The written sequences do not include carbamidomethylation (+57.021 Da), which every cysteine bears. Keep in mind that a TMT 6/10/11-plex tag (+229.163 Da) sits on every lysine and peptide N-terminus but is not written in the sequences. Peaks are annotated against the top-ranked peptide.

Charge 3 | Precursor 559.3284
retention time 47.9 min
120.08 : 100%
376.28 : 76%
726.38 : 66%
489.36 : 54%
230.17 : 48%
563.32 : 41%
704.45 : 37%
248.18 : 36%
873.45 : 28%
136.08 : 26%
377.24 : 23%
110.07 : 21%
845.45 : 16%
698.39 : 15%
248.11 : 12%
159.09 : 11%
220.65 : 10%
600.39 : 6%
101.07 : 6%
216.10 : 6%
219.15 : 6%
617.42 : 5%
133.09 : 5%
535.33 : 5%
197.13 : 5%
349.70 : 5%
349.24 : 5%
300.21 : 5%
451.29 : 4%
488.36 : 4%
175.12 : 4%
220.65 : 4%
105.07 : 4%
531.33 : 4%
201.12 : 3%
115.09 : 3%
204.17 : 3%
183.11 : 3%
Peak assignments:
376.28: y1
489.36: y2
617.42: y3
704.45: y4
377.24: b1
563.32: b2
726.38: b3
873.45: b4
600.39: y3-NH3
349.24: a1
535.33: a2
698.39: a3
845.45: a4
216.10: internal-SQ
101.07: imm Q
120.08: imm F
136.08: imm Y
159.09: imm W
230.17: whole tag
Candidate sequences:
  FWYFVSQLK: 0.99
Chemical formula: C79[13C]8H124N14[15N]2O17
Calculated mass: 1674.9539 Da
Error: +5.6 ppm
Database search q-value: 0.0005
Species: Homo sapiens
Order not fixed by the main ion series: none

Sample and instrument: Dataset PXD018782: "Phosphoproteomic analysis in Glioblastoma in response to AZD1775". Taxon: Homo sapiens. Cleavage enzyme: trypsin. Frag. method: HCD.